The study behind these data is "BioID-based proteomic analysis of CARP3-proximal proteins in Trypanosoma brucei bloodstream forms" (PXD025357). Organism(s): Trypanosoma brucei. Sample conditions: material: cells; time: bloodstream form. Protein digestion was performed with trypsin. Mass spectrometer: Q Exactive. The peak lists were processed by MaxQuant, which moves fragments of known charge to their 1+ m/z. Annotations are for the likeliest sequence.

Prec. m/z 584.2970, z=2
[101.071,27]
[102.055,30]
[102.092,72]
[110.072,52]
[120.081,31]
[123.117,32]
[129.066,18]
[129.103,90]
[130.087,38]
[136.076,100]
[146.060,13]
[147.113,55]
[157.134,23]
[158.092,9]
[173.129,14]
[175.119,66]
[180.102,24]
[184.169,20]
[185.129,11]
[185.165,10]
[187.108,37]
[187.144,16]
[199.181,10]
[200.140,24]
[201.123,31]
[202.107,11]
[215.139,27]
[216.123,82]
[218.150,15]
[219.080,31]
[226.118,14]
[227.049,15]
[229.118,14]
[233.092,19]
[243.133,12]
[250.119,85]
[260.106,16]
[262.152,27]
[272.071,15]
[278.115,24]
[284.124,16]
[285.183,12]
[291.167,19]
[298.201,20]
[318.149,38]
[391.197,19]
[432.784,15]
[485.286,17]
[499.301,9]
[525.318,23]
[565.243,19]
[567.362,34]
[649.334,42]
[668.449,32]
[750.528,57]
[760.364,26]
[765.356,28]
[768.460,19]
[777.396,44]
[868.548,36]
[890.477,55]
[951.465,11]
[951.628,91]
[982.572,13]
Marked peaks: {"136.076": "immonium Y", "129.103": "y1-H2O", "250.119": "a2", "890.477": "y8", "147.113": "y1", "777.396": "y7", "649.334": "y6", "130.087": "y1-NH3", "101.071": "immonium Q", "760.364": "y7-NH3", "278.115": "b2", "391.197": "b3", "291.167": "y3", "260.106": "b2-H2O"}
Suggested sequence: NYLQMQVGSK (99%)
PTMs: none | Chemical formula: C50H82N14O16S | Bond coverage: 5 of 9 | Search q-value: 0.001 | From protein: Chaperone protein DNAJ, putative (Tb09.211.1550, Q38E01) | Protein positions: 468-477 | Protein's organism: Trypanosoma brucei | Neutral mass: 1166.579 Da | Order taken from the database: N1-Y2, M5-V7, G8-S9